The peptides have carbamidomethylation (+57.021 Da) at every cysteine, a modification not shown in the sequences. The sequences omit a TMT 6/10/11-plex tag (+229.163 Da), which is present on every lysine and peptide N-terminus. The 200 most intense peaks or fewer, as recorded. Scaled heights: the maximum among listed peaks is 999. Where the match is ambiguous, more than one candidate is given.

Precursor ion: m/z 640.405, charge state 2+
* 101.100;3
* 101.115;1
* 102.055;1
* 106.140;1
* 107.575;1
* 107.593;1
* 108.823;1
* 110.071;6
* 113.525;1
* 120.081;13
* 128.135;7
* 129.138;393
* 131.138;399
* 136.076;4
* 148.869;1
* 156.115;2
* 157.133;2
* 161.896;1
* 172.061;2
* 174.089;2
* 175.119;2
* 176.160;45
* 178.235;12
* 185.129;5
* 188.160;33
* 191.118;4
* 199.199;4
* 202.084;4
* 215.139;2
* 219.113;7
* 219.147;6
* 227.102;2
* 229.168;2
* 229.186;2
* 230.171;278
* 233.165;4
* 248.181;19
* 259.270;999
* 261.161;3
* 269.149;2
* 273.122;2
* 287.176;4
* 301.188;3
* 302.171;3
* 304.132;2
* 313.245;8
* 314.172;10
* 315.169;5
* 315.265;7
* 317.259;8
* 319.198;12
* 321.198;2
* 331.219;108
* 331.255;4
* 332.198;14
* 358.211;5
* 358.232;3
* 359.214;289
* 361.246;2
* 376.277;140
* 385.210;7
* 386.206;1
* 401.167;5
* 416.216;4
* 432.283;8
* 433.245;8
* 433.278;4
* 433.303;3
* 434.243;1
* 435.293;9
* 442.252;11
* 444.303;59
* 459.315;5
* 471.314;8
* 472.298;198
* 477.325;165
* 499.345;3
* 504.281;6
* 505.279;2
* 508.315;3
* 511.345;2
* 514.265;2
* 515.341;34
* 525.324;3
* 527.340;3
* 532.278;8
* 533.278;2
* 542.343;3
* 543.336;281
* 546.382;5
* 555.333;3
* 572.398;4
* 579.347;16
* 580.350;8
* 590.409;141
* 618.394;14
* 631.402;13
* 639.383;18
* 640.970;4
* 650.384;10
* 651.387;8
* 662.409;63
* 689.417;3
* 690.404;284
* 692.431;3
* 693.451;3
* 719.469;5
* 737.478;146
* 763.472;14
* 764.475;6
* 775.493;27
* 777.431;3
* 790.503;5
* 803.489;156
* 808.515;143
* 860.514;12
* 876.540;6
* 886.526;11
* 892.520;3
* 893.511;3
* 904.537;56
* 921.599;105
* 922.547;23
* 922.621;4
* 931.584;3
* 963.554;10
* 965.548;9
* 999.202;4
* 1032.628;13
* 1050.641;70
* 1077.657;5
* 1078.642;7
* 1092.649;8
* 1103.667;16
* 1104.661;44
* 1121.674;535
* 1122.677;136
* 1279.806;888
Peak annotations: 376.277 y1 +K, 477.325 y2 +T, 590.409 y3 +L, 737.478 y4 +F, 808.515 y5 +A, 921.599 y6 +L, 359.214 b1 +E, 472.298 b2 +L, 543.336 b3 +A, 690.404 b4 +F, 803.489 b5 +L, 904.537 b6 +T, 459.315 y2-18, 572.398 y3-18, 719.469 y4-18, 790.503 y5-18, 525.324 b3-18, 886.526 b6-18, 331.219 a1, 444.303 a2, 515.341 a3, 662.409 a4, 775.493 a5, 876.540 a6, 631.402 precursor-18(2+), 1279.806 precursor, 157.133 int LA-28, 185.129 int LA, 191.118 int AF-28, 215.139 int LT, 219.113 int AF, 233.165 int FL-28, 261.161 int FL, 332.198 int LAF, 433.245 int AFLT, 102.055 E immonium, 120.081 F immonium, 230.171 whole tag, 128.135 reporter ion, 129.138 reporter ion, 131.138 reporter ion
Proposed peptide: ELAFLTK - very high
Molecular formula: C55[13C]8H104N10[15N]2O15
Monoisotopic mass: 1278.7953 Da
Backbone bonds with an ion: 6 of 6
From protein: DNA gyrase subunit B (gyrB, P05652)
Precursor neutral mass: 1278.795 Da

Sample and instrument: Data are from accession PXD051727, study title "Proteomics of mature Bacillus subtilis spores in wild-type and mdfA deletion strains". The sample was obtained from Bacillus subtilis PY79. Conditions of this sample: strain: PY79; material: mature spores; extract: high pH reversed-phase peptide fraction; fraction: 6. Enzyme used for proteolysis: trypsin. Note that the instrument was Orbitrap Fusion.